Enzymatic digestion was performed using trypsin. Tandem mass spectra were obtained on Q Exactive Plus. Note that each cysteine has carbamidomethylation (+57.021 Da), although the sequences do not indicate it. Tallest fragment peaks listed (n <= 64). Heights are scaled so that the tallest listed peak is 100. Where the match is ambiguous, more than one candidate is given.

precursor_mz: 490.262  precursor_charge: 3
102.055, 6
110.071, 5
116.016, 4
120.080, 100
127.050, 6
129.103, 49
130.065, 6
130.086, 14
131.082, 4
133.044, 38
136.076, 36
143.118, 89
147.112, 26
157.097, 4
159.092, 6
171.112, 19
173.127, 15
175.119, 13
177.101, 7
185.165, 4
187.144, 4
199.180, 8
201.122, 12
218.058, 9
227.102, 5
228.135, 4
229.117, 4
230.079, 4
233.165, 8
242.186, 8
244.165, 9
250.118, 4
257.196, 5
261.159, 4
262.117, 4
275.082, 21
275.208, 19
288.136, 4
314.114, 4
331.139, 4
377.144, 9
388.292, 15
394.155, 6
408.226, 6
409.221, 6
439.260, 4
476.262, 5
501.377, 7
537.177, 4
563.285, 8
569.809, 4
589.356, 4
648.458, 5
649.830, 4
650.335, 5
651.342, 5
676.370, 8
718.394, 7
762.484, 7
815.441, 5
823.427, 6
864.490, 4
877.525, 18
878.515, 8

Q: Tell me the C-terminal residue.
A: It is lysine (K).

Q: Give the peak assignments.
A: imm(F) 120.080; a2 143.118; y1-18 129.103; imm(C(cam)) 133.044; y1 147.112; CGG internal 275.082; y2 275.208; b2 171.112; y7 877.525; y3 388.292; y1-17 130.086; CG internal 218.058; FN(+0.98)N internal 377.144; FI-28 internal 233.165; IK internal 242.186; y6 762.484; y4 501.377; y2-18 257.196; y11^2 M+1 650.335; y11^2 649.830; y7^2 439.260; y10^2 569.809; b3 331.139; FI internal 261.159; N(+0.98)N internal 230.079; NF internal 262.117

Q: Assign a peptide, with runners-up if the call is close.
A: GLCGGFN(+0.98)NFIIKK (fairly high)

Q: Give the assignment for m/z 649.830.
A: m/z 649.830 corresponds to y11^2, i.e. the last 11 residues (CGGFNNFIIKK), charge 2+.

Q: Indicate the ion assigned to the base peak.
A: m/z 120.080 corresponds to imm(F), i.e. the immonium ion of phenylalanine.

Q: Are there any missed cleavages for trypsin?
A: missed=1; after K12.